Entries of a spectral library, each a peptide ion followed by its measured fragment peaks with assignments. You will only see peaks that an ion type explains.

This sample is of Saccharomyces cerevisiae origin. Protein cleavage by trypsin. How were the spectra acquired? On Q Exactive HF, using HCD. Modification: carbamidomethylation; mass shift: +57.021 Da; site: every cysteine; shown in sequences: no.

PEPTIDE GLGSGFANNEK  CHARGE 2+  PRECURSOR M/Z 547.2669
mz[117.066]=4 GS-CO internal;
mz[120.081]=29 F immonium;
mz[129.103]=9 y1-H2O+;
mz[130.086]=5 y1-NH3+;
mz[143.118]=100 a2+;
mz[145.061]=7 GS internal;
mz[147.113]=9 y1+;
mz[158.092]=6 AN-CO internal;
mz[171.113]=34 b2+;
mz[186.089]=4 AN internal;
mz[228.133]=11 b3+;
mz[258.145]=4 y2-H2O+;
mz[276.156]=4 y2+;
mz[373.171]=4 y3-NH3+;
mz[390.198]=11 y3+;
mz[453.211]=12 y9-H2O++;
mz[487.212]=5 y4-NH3+;
mz[504.242]=17 y4+;
mz[538.263]=7 parent-H2O++;
mz[558.249]=6 y5-NH3+;
mz[575.277]=33 y5+;
mz[722.343]=16 y6+;
mz[779.369]=37 y7+;
mz[818.387]=13 b9+;
mz[866.404]=19 y8+;
mz[905.414]=10 y9-H2O+;
mz[906.396]=8 y9-NH3+;
mz[923.421]=65 y9+;
mz[947.429]=5 b10+
Confidence: confident